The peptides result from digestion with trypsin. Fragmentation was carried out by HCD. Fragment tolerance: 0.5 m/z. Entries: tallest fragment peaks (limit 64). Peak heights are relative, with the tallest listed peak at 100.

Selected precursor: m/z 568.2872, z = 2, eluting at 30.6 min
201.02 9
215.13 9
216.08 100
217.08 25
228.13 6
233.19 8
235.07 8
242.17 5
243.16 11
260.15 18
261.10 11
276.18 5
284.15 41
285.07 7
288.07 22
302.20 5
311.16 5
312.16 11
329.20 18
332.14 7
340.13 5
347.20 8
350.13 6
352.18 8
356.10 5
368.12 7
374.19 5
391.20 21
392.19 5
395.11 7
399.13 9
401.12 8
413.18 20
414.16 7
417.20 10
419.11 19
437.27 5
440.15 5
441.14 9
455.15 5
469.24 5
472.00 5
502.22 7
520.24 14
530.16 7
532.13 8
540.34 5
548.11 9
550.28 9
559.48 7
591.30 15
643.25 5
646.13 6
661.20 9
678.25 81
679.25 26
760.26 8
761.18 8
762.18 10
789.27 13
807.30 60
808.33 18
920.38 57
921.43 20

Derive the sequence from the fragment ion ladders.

Precursor (2+) at m/z 568.2872: neutral mass 1134.560 Da.

Reading the y ions from the C-terminus, with water plus a proton (19.018) as the start:
y2 260.15: +241.13 = tentatively K/Q + L/I, order unknown
y3 391.20: +131.05 = M
y4 520.24: +129.04 = E
y5 591.30: +71.06 = A
y6 678.25: +86.95 = S
y7 807.30: +129.05 = E
y8 920.38: +113.08 = L/I
The gap from the last y ion to the whole peptide (MH+) is 215.19, which corresponds to tentatively K/Q + S, or N + T, order unknown

b ladder, read from the N-terminal end, beginning with a proton (1.007):
b2 216.08: +215.07 = tentatively K/Q + S, or N + T, order unknown
b3 329.20: +113.12 = L/I

These steps get as far as <gap 215.07>LESAEM<gap 241.13>, leaving the gaps open. Read L as L or I.

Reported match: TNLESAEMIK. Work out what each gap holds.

TN weighs 215.091, for the gap of 215.07.
IK weighs 241.179, for the gap of 241.13.
The peptide's calculated mass is 1134.559 Da.

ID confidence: near certain, 99%
Explained peaks: {"260.15": "y2", "391.20": "y3", "520.24": "y4", "591.30": "y5", "678.25": "y6", "807.30": "y7", "920.38": "y8", "216.08": "b2", "329.20": "b3", "242.17": "y2-H2O", "243.16": "y2-NH3", "374.19": "y3-NH3", "502.22": "y4-H2O", "311.16": "b3-H2O", "312.16": "b3-NH3", "440.15": "b4-H2O", "441.14": "b4-NH3", "392.19": "y3 13C", "679.25": "y6 13C", "808.33": "y7 13C", "921.43": "y8 13C"}